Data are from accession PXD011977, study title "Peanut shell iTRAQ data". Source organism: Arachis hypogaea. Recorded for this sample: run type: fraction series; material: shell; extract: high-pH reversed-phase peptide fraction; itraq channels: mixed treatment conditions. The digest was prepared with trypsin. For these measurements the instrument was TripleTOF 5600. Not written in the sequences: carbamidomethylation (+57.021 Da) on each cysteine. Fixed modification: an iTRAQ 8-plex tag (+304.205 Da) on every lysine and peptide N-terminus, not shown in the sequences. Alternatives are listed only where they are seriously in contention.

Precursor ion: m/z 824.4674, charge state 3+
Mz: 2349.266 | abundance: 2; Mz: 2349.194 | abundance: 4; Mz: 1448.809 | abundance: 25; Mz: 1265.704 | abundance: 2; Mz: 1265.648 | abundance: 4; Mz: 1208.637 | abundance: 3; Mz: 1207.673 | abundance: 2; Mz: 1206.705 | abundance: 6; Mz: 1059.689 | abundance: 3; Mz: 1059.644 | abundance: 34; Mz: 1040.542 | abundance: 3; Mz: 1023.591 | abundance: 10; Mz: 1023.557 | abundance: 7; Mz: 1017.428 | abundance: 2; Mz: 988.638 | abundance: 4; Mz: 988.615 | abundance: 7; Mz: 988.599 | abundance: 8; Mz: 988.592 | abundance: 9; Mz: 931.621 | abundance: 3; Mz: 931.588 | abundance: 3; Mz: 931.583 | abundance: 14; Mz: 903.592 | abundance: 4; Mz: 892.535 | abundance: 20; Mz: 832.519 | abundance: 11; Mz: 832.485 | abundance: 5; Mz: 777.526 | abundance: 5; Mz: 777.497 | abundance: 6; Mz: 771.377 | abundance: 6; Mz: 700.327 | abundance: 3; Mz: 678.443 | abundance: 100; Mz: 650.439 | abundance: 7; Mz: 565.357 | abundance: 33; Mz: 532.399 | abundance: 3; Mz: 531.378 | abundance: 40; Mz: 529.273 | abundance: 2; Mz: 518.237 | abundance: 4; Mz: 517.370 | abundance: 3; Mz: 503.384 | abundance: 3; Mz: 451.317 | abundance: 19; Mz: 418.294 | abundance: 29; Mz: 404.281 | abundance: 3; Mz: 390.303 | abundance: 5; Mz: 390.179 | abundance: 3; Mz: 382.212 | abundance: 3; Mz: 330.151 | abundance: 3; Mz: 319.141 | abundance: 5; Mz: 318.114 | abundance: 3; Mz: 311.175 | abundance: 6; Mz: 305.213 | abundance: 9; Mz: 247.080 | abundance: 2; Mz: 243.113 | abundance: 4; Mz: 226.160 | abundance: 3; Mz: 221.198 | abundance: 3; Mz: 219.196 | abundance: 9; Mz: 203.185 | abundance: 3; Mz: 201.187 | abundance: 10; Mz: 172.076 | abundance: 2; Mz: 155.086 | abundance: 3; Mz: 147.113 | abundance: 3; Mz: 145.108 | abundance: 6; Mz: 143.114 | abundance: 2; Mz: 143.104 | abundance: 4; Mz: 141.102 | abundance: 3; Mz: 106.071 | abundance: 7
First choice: LIFPGVGAFGNAMDVLNK (99%)
Modifications: only the fixed ones
Chemical formula: C100[13C]14H183N27[15N]2O29S
Error: -2.6 ppm
Matched intensity: 67%
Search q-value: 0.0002
Observed mass: 2470.380 Da
Fragment annotation:
Mz: 2349.266 | abundance: 2 | annotation: ?; Mz: 2349.194 | abundance: 4 | annotation: ?; Mz: 1448.809 | abundance: 25 | annotation: b12; Mz: 1265.704 | abundance: 2 | annotation: ?; Mz: 1265.648 | abundance: 4 | annotation: ?; Mz: 1208.637 | abundance: 3 | annotation: y8; Mz: 1207.673 | abundance: 2 | annotation: ?; Mz: 1206.705 | abundance: 6 | annotation: b9; Mz: 1059.689 | abundance: 3 | annotation: ?; Mz: 1059.644 | abundance: 34 | annotation: b8; Mz: 1040.542 | abundance: 3 | annotation: ?; Mz: 1023.591 | abundance: 10 | annotation: y6; Mz: 1023.557 | abundance: 7 | annotation: ?; Mz: 1017.428 | abundance: 2 | annotation: ?; Mz: 988.638 | abundance: 4 | annotation: ?; Mz: 988.615 | abundance: 7 | annotation: b7; Mz: 988.599 | abundance: 8 | annotation: ?; Mz: 988.592 | abundance: 9 | annotation: ?; Mz: 931.621 | abundance: 3 | annotation: ?; Mz: 931.588 | abundance: 3 | annotation: b6; Mz: 931.583 | abundance: 14 | annotation: ?; Mz: 903.592 | abundance: 4 | annotation: a6; Mz: 892.535 | abundance: 20 | annotation: y5; Mz: 832.519 | abundance: 11 | annotation: b5; Mz: 832.485 | abundance: 5 | annotation: ?; Mz: 777.526 | abundance: 5 | annotation: ?; Mz: 777.497 | abundance: 6 | annotation: y4; Mz: 771.377 | abundance: 6 | annotation: ?; Mz: 700.327 | abundance: 3 | annotation: ?; Mz: 678.443 | abundance: 100 | annotation: b3; Mz: 650.439 | abundance: 7 | annotation: a3; Mz: 565.357 | abundance: 33 | annotation: y2; Mz: 532.399 | abundance: 3 | annotation: ?; Mz: 531.378 | abundance: 40 | annotation: b2; Mz: 529.273 | abundance: 2 | annotation: internal-PGVGAF; Mz: 518.237 | abundance: 4 | annotation: ?; Mz: 517.370 | abundance: 3 | annotation: ?; Mz: 503.384 | abundance: 3 | annotation: a2; Mz: 451.317 | abundance: 19 | annotation: y1; Mz: 418.294 | abundance: 29 | annotation: b1; Mz: 404.281 | abundance: 3 | annotation: ?; Mz: 390.303 | abundance: 5 | annotation: a1; Mz: 390.179 | abundance: 3 | annotation: ?; Mz: 382.212 | abundance: 3 | annotation: ?; Mz: 330.151 | abundance: 3 | annotation: ?; Mz: 319.141 | abundance: 5 | annotation: ?; Mz: 318.114 | abundance: 3 | annotation: ?; Mz: 311.175 | abundance: 6 | annotation: ?; Mz: 305.213 | abundance: 9 | annotation: whole tag; Mz: 247.080 | abundance: 2 | annotation: ?; Mz: 243.113 | abundance: 4 | annotation: ?; Mz: 226.160 | abundance: 3 | annotation: y1 2+; Mz: 221.198 | abundance: 3 | annotation: ?; Mz: 219.196 | abundance: 9 | annotation: ?; Mz: 203.185 | abundance: 3 | annotation: ?; Mz: 201.187 | abundance: 10 | annotation: ?; Mz: 172.076 | abundance: 2 | annotation: ?; Mz: 155.086 | abundance: 3 | annotation: ?; Mz: 147.113 | abundance: 3 | annotation: ?; Mz: 145.108 | abundance: 6 | annotation: ?; Mz: 143.114 | abundance: 2 | annotation: ?; Mz: 143.104 | abundance: 4 | annotation: ?; Mz: 141.102 | abundance: 3 | annotation: ?; Mz: 106.071 | abundance: 7 | annotation: ?